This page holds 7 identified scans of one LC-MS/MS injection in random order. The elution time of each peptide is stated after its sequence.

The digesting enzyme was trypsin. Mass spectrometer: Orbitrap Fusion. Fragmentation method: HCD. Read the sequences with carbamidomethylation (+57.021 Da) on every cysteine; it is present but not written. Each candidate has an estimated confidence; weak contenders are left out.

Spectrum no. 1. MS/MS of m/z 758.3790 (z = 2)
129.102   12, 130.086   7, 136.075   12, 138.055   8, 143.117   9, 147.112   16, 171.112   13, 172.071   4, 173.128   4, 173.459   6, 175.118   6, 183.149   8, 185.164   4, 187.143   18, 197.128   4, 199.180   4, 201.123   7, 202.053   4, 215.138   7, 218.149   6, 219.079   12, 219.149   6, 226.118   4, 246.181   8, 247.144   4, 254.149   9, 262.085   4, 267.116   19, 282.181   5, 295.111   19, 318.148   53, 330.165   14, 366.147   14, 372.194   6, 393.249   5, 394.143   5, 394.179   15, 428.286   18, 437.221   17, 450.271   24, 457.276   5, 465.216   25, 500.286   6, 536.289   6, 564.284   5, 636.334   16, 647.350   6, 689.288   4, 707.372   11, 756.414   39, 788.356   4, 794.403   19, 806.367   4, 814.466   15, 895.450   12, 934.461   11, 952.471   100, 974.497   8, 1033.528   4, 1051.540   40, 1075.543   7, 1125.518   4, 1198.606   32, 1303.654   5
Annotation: y1 at 147.112; y2 at 246.181; y3 at 393.249; y4 at 450.271; y6 at 636.334; y7 at 707.372; y8 at 794.403; y9 at 895.450; y10 at 952.471; y11 at 1051.540; y12 at 1198.606; b2 at 171.112; b3 at 318.148; b4 at 465.216; b5 at 564.284; y1-H2O at 129.102; y1-NH3 at 130.086; y10-H2O at 934.461; y11-H2O at 1033.528; b3-CH4SO at 254.149; b5-CH4SO at 500.286; a2 at 143.117; a4 at 437.221; a5 at 536.289; int(AM[Oxidation]) at 219.079; int(FV-CO) at 219.149; int(FV) at 247.144; int(M[Oxidation]F-CO) at 267.116; int(M[Oxidation]F) at 295.111; int(AM[Oxidation]F) at 366.147; int(M[Oxidation]FV) at 394.179
Candidate sequences:
#1 VAM[Oxidation]FVGTSAGEGFVK - confident, 99%
Retention time: 41.6 min

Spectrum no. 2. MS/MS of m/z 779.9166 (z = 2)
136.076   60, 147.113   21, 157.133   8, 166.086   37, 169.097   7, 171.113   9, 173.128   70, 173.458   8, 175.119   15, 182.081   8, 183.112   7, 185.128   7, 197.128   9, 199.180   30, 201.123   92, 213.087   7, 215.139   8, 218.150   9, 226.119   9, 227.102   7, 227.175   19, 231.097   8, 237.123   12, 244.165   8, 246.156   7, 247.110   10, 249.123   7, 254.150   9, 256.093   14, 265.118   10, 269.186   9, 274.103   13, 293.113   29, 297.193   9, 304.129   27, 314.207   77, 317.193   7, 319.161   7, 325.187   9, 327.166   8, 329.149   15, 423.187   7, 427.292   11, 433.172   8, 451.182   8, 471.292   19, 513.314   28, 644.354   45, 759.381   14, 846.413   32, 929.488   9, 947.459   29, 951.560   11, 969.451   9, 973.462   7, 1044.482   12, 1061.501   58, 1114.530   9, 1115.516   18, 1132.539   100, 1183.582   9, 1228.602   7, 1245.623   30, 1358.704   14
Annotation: y1 at 175.119; y2 at 246.156; y3 at 317.193; y5 at 513.314; y6 at 644.354; y7 at 759.381; y8 at 846.413; y9 at 947.459; y10 at 1061.501; y11 at 1132.539; y12 at 1245.623; y13 at 1358.704; b2 at 201.123; b3 at 314.207; b4 at 427.292; y10-NH3 at 1044.482; y11-H2O at 1114.530; y11-NH3 at 1115.516; y12-NH3 at 1228.602; b2-H2O at 183.112; a2 at 173.128; int(IA-CO) at 157.133; int(VA) at 171.113; int(IA) at 185.128; int(PV) at 197.128; int(LI-CO) at 199.180; int(LI) at 227.175
Candidate sequences:
#1 TVLIANTSDMPVAAR - confident, 99%
Retention time: 42.5 min

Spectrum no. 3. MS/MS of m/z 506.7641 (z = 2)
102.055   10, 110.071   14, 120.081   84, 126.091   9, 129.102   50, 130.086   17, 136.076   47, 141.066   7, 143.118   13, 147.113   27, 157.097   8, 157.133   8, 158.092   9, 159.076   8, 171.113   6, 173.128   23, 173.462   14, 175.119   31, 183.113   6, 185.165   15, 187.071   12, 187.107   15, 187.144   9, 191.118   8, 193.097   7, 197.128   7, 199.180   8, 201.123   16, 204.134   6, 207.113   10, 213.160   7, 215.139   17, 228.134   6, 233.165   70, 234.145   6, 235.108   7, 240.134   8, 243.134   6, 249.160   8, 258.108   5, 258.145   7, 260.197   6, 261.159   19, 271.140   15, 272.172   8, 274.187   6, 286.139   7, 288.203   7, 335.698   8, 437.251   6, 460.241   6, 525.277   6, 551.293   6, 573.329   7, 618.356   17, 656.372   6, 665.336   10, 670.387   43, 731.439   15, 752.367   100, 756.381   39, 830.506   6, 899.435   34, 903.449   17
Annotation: y1 at 175.119; y2 at 274.187; y3 at 437.251; y4 at 551.293; y5 at 665.336; y6 at 752.367; y7 at 899.435; b2 at 261.159; y1-NH3 at 158.092; a2 at 233.165; int(FS-CO) at 207.113; int(FS) at 235.108; Imm-F at 120.081; Imm-Y at 136.076
Candidate sequences:
#1 IFSNNYVR - confident, 99%
Retention time: 22.4 min

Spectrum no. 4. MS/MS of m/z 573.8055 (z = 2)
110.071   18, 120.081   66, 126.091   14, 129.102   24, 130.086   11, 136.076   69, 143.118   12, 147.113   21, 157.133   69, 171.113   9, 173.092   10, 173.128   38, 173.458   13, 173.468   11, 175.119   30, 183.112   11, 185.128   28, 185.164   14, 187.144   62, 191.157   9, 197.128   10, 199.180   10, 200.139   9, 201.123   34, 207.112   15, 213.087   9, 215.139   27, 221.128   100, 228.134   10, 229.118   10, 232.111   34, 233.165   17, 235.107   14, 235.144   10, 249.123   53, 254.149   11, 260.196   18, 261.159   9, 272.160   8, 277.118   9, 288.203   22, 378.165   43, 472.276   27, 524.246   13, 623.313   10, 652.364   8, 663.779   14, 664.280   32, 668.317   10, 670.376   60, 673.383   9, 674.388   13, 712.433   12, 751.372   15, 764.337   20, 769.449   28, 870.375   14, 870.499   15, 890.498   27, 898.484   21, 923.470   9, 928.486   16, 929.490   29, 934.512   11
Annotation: y1 at 147.113; y2 at 260.196; y4 at 472.276; y6 at 670.376; y7 at 769.449; y8 at 898.484; b2 at 249.123; b3 at 378.165; y1-H2O at 129.102; y1-NH3 at 130.086; y6-H2O at 652.364; a2 at 221.128; Imm-F at 120.081
Candidate sequences:
#1 TFEVPTPDIK - confident, 99%
Retention time: 45.1 min

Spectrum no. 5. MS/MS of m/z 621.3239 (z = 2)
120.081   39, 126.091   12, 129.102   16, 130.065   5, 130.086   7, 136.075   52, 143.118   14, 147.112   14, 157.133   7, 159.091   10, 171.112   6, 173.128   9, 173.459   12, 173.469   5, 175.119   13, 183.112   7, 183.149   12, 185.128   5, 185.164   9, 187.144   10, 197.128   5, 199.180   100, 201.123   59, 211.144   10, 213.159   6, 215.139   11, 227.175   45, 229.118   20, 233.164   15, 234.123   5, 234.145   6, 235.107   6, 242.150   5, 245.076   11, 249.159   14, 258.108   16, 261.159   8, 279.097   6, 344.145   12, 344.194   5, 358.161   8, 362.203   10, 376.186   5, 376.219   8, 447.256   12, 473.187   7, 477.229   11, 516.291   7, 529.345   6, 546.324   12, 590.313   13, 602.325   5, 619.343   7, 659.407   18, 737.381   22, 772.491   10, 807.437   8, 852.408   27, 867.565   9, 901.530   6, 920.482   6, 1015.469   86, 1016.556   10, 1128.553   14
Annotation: y1 at 147.112; y2 at 234.145; y3 at 362.203; y4 at 477.229; y5 at 590.313; y6 at 737.381; y7 at 852.408; y8 at 1015.469; y9 at 1128.553; b2 at 227.175; y1-H2O at 129.102; y1-NH3 at 130.086; y3-H2O at 344.194; a2 at 199.180; int(LD-CO) at 201.123; int(LD) at 229.118; int(FL-CO) at 233.164; int(FL) at 261.159; int(YD) at 279.097; int(DFL) at 376.186; Imm-F at 120.081; Imm-Y at 136.075
Candidate sequences:
#1 ILYDFLDQSK - confident, 99%
Retention time: 56.6 min

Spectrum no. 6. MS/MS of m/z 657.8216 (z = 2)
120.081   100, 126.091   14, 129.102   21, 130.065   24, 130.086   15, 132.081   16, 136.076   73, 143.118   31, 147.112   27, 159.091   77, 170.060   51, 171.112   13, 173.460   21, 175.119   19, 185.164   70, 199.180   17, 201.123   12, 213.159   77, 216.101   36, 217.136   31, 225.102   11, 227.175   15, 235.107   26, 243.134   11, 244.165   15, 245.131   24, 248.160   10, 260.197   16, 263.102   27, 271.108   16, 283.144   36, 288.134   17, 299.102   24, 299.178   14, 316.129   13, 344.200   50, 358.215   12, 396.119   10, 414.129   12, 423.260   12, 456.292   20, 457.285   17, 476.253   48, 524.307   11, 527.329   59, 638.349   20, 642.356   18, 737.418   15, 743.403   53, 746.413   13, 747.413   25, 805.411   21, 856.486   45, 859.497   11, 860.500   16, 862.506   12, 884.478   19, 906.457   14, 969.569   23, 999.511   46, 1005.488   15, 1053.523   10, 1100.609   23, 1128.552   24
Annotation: y1 at 147.112; y2 at 260.197; y3 at 423.260; y7 at 884.478; y8 at 999.511; y9 at 1128.552; b2 at 316.129; y1-H2O at 129.102; y1-NH3 at 130.086; a2 at 288.134; Imm-F at 120.081; Imm-Y at 136.076; Imm-W at 159.091
Candidate sequences:
#1 WEDNFLSYLK - confident, 98%
Likely co-fragmented peptide: LVMLLTDAPAIR (2+, m/z 656.89): y1 at 175.119; b2 at 213.159; b3 at 344.200; y4 at 456.292; b4 at 457.285; y5 at 527.329; y6 at 642.356; y7 at 743.403; y8 at 856.486; y9 at 969.569; y10 at 1100.609
Retention time: 62.1 min

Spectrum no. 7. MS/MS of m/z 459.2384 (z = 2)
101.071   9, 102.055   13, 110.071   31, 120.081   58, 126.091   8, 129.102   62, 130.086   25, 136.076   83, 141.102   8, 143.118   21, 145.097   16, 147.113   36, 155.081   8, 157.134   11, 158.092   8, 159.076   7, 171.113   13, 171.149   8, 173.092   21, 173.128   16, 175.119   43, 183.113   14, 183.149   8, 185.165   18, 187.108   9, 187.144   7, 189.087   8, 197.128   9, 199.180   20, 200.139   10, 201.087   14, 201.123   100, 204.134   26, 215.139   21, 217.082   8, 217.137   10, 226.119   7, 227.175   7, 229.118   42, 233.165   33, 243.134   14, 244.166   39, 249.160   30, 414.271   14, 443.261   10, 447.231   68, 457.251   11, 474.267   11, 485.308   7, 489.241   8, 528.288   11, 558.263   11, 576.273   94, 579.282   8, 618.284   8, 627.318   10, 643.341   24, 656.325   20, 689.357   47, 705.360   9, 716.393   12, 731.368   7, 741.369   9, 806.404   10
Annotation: y1 at 175.119; y5 at 447.231; y6 at 576.273; y7 at 689.357; b2 at 229.118; b7 at 656.325; y1-NH3 at 158.092; y6-H2O at 558.263; a2 at 201.123; Imm-E at 102.055
Candidate sequences:
#1 DLIEGAGSR - confident, 98%
Retention time: 16.8 min